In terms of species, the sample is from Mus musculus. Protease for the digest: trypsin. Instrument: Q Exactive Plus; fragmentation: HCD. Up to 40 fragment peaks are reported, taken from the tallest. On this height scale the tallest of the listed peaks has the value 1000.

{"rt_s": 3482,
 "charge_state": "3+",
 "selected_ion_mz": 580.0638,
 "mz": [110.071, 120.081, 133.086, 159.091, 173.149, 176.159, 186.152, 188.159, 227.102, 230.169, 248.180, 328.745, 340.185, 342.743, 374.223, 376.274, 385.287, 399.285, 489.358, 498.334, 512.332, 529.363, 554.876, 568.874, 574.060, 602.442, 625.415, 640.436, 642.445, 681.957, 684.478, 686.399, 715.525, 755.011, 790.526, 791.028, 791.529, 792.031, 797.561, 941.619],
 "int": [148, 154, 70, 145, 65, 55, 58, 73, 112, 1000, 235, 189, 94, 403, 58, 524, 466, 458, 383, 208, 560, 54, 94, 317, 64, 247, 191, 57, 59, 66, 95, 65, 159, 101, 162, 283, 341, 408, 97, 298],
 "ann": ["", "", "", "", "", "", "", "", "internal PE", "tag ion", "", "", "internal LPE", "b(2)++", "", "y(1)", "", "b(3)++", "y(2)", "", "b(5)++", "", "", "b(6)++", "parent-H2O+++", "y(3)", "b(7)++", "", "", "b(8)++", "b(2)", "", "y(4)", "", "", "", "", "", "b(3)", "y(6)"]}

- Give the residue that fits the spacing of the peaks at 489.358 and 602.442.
  The spacing of 113.084 matches leucine or isoleucine (L/I), whose residue mass is 113.084.

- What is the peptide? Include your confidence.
  1. [TMT6plex]-PK[TMT6plex]LPELLLK[TMT6plex], probability 99%

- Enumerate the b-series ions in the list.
  b2, b3, b5, b6, b7 and b8.

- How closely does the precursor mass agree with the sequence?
  Computed m/z 580.0652, giving -2.4 ppm error.